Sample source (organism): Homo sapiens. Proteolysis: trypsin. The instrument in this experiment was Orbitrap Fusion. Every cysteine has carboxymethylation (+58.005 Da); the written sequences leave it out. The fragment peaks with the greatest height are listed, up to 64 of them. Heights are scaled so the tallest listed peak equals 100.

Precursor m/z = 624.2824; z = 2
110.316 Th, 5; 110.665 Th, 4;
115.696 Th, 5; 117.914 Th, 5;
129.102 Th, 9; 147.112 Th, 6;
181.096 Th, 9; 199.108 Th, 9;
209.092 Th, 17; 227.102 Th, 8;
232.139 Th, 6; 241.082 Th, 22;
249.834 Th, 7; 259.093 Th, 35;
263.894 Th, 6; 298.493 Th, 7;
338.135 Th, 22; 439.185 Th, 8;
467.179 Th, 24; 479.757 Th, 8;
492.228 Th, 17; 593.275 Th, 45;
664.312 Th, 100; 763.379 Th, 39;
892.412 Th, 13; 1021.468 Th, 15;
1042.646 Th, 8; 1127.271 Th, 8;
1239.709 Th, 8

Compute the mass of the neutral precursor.
The m/z less the proton mass (1.00728), all multiplied by 2, is 1246.550 Da.

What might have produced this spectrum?
EPEEVATCVGR (99%)

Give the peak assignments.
[(199.11, "a2"), (209.09, "b2-H2O"), (227.10, "b2"), (232.14, "y2"), (241.08, "internal EE-H2O"), (259.09, "internal EE"), (338.14, "b3-H2O"), (467.18, "b4-H2O"), (492.23, "y4"), (593.28, "y5"), (664.31, "y6"), (763.38, "y7"), (892.41, "y8"), (1021.47, "y9")]

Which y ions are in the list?
y2, y4, y5, y6, y7, y8 and y9.

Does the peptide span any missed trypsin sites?
No.